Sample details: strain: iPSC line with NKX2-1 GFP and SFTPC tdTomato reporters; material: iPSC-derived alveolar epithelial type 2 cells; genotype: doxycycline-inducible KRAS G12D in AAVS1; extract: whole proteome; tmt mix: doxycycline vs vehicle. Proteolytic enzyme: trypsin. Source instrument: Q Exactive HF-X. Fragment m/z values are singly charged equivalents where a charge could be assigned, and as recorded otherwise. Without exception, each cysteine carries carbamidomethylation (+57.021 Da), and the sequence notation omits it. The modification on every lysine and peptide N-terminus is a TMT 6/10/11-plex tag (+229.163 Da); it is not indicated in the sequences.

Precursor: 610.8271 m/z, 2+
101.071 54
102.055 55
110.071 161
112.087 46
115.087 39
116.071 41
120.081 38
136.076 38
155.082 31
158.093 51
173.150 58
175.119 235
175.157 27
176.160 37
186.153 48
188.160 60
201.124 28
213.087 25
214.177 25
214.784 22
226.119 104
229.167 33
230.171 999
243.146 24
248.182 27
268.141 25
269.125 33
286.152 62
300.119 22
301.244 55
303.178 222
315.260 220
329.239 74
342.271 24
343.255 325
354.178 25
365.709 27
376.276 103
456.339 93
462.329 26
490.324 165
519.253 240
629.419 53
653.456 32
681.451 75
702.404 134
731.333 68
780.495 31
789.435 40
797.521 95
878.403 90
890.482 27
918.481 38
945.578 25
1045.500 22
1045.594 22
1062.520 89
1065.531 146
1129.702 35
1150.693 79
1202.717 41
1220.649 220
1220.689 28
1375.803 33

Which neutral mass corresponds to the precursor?
The value is 1219.640 Da, the product of (m/z − 1.00728) and 2.

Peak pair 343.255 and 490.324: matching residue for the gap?
The residue mass of phenylalanine (F) is 147.068, which matches the gap of 147.069.

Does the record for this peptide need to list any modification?
None to report.

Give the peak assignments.
imm. Q (101.071); imm. E (102.055); imm. R-NH3 (112.087); imm. F (120.081); y1-NH3 (158.093); y1 (175.119); whole tag (230.171); y2-NH3 (286.152); internal-PDS (300.119); y2 (303.178); a1 (315.260); b1 (343.255); a2 (462.329); b2 (490.324); y4 (519.253); b4 (702.404); y6 (731.333); b5 (789.435); y7 (878.403); a6 (890.482); b6 (918.481); p (1220.649)

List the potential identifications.
IFPDSEQR (confidence 0.99)

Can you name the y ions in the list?
y1, y2, y4, y6 and y7.

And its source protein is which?
NEDD4-binding protein 1 (N4BP1, O75113), residues 864 to 871.

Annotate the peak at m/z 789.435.
The annotation at m/z 789.435 is b5, which stands for the first 5 residues (IFPDS), charge 1+.